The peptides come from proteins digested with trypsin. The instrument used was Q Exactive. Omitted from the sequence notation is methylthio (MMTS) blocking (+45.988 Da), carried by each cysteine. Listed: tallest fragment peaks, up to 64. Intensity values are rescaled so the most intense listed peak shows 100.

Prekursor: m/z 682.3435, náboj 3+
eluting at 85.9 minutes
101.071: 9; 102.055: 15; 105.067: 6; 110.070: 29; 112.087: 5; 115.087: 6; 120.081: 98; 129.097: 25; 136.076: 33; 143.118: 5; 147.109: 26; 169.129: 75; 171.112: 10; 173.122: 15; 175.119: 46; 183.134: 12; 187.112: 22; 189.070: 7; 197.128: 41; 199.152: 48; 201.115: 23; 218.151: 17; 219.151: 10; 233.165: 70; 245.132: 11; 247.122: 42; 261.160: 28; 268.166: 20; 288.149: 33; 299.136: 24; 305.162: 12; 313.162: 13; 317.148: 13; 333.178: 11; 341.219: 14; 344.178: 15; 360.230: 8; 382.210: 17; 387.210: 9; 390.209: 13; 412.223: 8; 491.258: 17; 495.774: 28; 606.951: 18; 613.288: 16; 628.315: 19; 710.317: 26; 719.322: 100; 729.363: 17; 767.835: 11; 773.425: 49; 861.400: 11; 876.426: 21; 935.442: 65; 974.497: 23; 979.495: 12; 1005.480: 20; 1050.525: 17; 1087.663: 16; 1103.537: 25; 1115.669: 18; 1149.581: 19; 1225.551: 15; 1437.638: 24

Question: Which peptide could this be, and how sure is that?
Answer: LLPVANPDGYEFTHTTNR
Chance of being right: 0.99
Could also be: -

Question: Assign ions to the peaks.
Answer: {"imm. E": 102.055, "imm. H": 110.070, "imm. R-NH3": 112.087, "imm. F": 120.081, "imm. Y": 136.076, "y1": 175.119, "internal PVA": 268.166, "internal TTN-H2O": 299.136, "internal TTN": 317.148, "internal PVAN": 382.210, "y3": 390.209, "y4": 491.258, "y16 3+": 606.951, "y10 2+": 613.288, "y5": 628.315, "y12-H2O 2+": 710.317, "y12 2+": 719.322, "y6": 729.363, "y13-NH3 2+": 767.835, "y15 2+": 861.400, "y7": 876.426, "y8": 1005.480, "y10": 1225.551, "y12": 1437.638}